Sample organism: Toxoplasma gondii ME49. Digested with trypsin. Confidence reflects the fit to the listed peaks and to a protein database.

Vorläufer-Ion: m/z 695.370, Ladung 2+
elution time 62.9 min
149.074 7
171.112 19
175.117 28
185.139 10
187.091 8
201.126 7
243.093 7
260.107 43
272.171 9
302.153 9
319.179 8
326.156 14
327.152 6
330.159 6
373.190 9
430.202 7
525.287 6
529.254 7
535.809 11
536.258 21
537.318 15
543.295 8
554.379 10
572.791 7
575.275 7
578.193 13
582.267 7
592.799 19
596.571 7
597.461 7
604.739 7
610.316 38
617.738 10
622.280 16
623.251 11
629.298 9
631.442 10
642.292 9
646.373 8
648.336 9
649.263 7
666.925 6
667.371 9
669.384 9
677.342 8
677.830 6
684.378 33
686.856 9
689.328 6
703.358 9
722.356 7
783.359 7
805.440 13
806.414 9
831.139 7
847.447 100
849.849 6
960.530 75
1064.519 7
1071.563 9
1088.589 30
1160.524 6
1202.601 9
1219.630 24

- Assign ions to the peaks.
  m/z 171.112: b2
m/z 175.117: y1
m/z 260.107: MQ internal
m/z 302.153: b3
m/z 373.190: IMQ internal
m/z 525.287: b5-18
m/z 537.318: y4
m/z 543.295: b5
m/z 610.316: y9^2+
m/z 684.378: y5
m/z 686.856: prec-17^2+
m/z 689.328: b6-17
m/z 847.447: y6
m/z 960.530: y7
m/z 1071.563: y8-17
m/z 1088.589: y8
m/z 1202.601: y9-17
m/z 1219.630: y9

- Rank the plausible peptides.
  1. GIMQLYFSFKR, probability 0.99

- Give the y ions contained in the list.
  y1, y4, y5, y6, y7, y8 and y9.

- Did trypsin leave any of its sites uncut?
  Missed cleavages: 1; C-terminal to K10.